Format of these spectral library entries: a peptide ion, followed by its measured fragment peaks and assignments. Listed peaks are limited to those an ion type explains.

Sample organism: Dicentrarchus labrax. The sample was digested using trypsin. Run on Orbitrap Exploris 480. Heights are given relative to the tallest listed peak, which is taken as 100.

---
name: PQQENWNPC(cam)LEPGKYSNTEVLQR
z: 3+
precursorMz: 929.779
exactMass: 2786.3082
mz_values: [133.043, 159.092, 175.119, 198.124, 226.119, 283.177, 354.178, 483.223, 500.220, 580.242, 597.264, 696.370, 783.339, 880.360, 897.392, 924.104, 945.975, 946.478, 994.437, 1109.562, 1153.062, 1273.094, 1281.607, 1391.733, 1520.779]
intensity_values: [18, 100, 11, 13, 41, 12, 14, 10, 16, 9, 9, 40, 14, 11, 23, 9, 35, 58, 11, 25, 8, 9, 13, 52, 9]
ion: ["immonium C(cam)", "immonium W", "y1", "a2", "b2", "internal-PGK", "b3", "b4", "internal-PC(cam)LE", "b5-NH3", "b5", "y12++", "b6", "b7-NH3", "b7", "parent-NH3+++", "y16++", "y16++ M+1", "b8", "y9", "y19++", "y21-NH3++", "y21++", "y12", "y13"]
Confidence: confident, 99%

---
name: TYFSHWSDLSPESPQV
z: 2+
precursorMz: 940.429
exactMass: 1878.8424
mz_values: [120.081, 136.076, 157.097, 159.092, 185.092, 198.124, 201.124, 226.119, 228.134, 229.118, 237.122, 246.146, 296.125, 313.151, 314.133, 325.187, 326.172, 343.198, 430.231, 539.249, 608.287, 618.265, 636.279, 638.310, 656.324, 743.366, 822.357, 909.394, 1024.417, 1137.500, 1206.532, 1224.533, 1450.621, 1451.637, 1519.647, 1537.666, 1538.676]
intensity_values: [17, 22, 5, 8, 12, 8, 5, 66, 14, 12, 8, 11, 5, 4, 13, 5, 20, 100, 22, 6, 7, 8, 12, 6, 26, 6, 20, 9, 22, 26, 30, 29, 10, 10, 15, 13, 14]
ion: ["immonium F", "immonium Y", "internal-SP-CO", "immonium W", "internal-SP", "internal-PQ-CO", "internal-LS", "internal-PQ", "y2-H2O", "y2-NH3", "a2", "y2", "internal-SPE-H2O", "internal-SPQ", "internal-SPE", "y3-H2O", "y3-NH3", "y3", "y4", "internal-PESPQ", "a5", "b5-H2O", "b5", "y6-H2O", "y6", "y7", "b6", "b7", "b8", "b9", "b10-H2O", "b10", "b12", "y13-NH3", "b13-H2O", "b13", "b13 M+1"]
Confidence: confident, 99%

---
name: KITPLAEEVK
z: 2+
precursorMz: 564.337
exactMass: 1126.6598
mz_values: [129.102, 130.087, 147.113, 214.192, 224.176, 225.160, 242.186, 246.182, 282.179, 315.238, 325.224, 330.129, 343.235, 357.213, 375.225, 393.222, 411.224, 443.751, 482.276, 500.287, 504.268, 540.266, 575.304, 639.335, 688.392, 753.458, 785.441, 868.479, 882.499, 886.488, 981.557, 999.573]
intensity_values: [100, 5, 13, 3, 4, 3, 7, 8, 3, 3, 2, 1, 7, 3, 3, 4, 3, 2, 2, 19, 4, 6, 6, 5, 3, 2, 40, 2, 5, 42, 3, 13]
ion: ["y1-H2O", "y1-NH3", "y1", "a2", "b2-H2O", "b2-NH3", "b2", "y2", "internal-PLA", "a3", "b3-H2O", "internal-AEE", "b3", "y3-H2O", "y3", "y7++", "internal-PLAE", "y8++", "b9-H2O++", "y9++", "y4", "internal-PLAEE", "y5", "internal-PLAEEV", "y6", "b7", "y7", "y8-H2O", "b8", "y8", "b9", "y9"]
Confidence: confident, 99%

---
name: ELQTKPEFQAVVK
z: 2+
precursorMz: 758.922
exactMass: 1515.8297
mz_values: [129.102, 130.086, 147.113, 215.139, 225.123, 243.133, 246.181, 353.181, 355.197, 371.191, 416.286, 454.229, 472.237, 502.229, 573.268, 586.799, 628.850, 629.350, 637.858, 672.334, 749.917, 750.405, 917.508, 1045.608, 1146.648, 1172.592, 1271.665, 1370.741]
intensity_values: [76, 16, 45, 22, 11, 8, 25, 20, 7, 20, 10, 12, 9, 6, 9, 5, 8, 12, 7, 15, 16, 27, 100, 15, 22, 9, 6, 12]
ion: ["y1-H2O", "y1-NH3", "y1", "a2", "b2-H2O", "b2", "y2", "b3-H2O", "internal-KPE", "b3", "y4", "b4-H2O", "b4", "internal-PEFQ", "internal-PEFQA", "b10++", "y11-H2O++", "y11-NH3++", "y11++", "internal-PEFQAV", "parent-H2O++", "parent-NH3++", "y8", "y9", "y10", "b10", "b11", "b12"]
Confidence: confident, 99%